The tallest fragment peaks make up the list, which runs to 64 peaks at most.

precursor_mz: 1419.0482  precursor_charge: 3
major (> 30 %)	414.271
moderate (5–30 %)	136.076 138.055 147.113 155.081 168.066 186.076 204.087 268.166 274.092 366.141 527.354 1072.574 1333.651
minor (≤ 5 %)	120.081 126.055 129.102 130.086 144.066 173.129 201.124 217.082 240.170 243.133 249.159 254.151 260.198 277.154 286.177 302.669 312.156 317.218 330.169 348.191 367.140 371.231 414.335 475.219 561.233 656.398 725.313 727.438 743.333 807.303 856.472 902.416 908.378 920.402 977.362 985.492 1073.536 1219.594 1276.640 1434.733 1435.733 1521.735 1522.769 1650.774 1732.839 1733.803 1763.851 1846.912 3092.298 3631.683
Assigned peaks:
- 120.081: F immonium
- 129.102: y1-H2O
- 130.086: y1-NH3
- 136.076: Y immonium
- 147.113: y1
- 155.081: internal PG
- 173.129: internal LS-CO
- 201.124: internal LS
- 217.082: internal ES
- 243.133: b2
- 249.159: internal YL-CO
- 260.198: y2
- 268.166: internal IPG
- 277.154: internal YL
- 312.156: b3-H2O
- 317.218: y3
- 330.169: b3
- 348.191: internal YIA
- 371.231: internal AVTV
- 414.271: y4
- 475.219: b4-H2O
- 527.354: y5
- 656.398: y6
- 725.313: b6-H2O
- 727.438: y7
- 743.333: b6
- 856.472: y8
- 1276.640: y12
- 1333.651: y13
- 1434.733: y14
- 1435.733: y14 13C
- 1521.735: y15
- 1650.774: y16
- 1732.839: b14
- 1763.851: y17
Match: ELSYYSLEDLNNKYLYIAVTVIESTGGFSEEAEIPGIK, 90%
Modifications: none
Calculated monoisotopic mass: 4254.1148 Da
Intensity explained: 62%
Protein's organism: Homo sapiens
Precursor neutral mass: 4254.123 Da

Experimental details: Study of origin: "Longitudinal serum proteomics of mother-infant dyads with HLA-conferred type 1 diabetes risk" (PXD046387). Derived from Homo sapiens. Sample conditions: material: serum; clinical group: HLA-conferred type 1 diabetes risk; time: time of delivery. Cleaved with trypsin. MS/MS on Q Exactive HF, fragmentation by HCD.